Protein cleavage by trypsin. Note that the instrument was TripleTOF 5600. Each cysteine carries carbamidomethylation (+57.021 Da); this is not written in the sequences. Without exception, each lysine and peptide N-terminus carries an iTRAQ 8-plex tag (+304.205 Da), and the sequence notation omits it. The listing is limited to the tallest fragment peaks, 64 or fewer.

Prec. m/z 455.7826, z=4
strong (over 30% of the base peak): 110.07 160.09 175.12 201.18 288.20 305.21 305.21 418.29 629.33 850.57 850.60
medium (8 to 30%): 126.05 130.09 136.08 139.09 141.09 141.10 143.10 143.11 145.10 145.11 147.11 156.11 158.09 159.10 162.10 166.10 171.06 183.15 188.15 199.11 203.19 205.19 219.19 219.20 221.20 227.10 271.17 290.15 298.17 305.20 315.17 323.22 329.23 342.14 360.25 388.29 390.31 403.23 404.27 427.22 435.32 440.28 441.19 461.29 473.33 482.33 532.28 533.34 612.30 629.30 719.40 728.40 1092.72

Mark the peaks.
y1 +R = 175.12 | y2 +L = 288.20 | y3 +D = 403.23 | y4 +E = 532.28 | y5 +P = 629.33 | y5^2 = 315.17 | y6 +V = 728.40 | b1 +I = 418.29 | b2 +K = 850.60 | b3^2 +L = 482.33 | b4 +E = 1092.72 | y1-NH3 = 158.09 | y5-NH3 = 612.30 | a1 = 390.31

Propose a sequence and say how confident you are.
  IKLEVPEDLR (confident, 99%)

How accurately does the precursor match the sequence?
Computed m/z 455.7830, giving -0.9 ppm error.